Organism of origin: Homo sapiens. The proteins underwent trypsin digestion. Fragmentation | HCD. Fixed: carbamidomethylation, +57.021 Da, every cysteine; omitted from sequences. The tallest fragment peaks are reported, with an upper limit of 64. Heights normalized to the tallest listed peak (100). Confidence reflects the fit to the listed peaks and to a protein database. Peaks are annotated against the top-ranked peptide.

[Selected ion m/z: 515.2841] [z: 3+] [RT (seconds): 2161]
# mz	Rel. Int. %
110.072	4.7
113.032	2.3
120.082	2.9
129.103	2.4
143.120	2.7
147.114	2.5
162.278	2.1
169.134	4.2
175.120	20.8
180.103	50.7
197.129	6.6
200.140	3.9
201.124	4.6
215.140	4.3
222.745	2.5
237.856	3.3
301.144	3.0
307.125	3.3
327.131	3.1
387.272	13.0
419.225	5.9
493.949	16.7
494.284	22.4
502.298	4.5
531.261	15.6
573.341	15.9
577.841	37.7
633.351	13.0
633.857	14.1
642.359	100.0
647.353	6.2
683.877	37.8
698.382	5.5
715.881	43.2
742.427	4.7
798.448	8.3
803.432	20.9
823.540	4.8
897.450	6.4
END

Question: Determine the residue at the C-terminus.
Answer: It is arginine (R).

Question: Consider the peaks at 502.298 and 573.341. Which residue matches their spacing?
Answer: The residue matching the gap of 71.043 is alanine (A), residue mass 71.037.

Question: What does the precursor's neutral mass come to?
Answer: Using (m/z − 1.00728) × 3, the mass is 1542.830 Da.

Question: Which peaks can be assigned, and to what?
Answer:
mz,ion
175.120,y1
197.129,b2-CH4SO
201.124,internal SL
387.272,y3
493.949,p-CH4SO+++
494.284,p-CH4SO+++ isotope
502.298,y4
573.341,y5
577.841,y11++
633.351,y12-H2O++
633.857,y12-H2O++ isotope
642.359,y12++
683.877,y13-CH4SO++
715.881,y13++
798.448,y8

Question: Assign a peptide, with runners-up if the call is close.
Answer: LM[Oxidation]ESLRGPAADVIR
Chance of being right: 99%
Alternative assignments: -

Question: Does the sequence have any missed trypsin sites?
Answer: Missed after R6; count 1.

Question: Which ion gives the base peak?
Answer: The ion at m/z 642.359 is y12++, corresponding to the last 12 residues (ESLRGPAADVIR), charge 2+.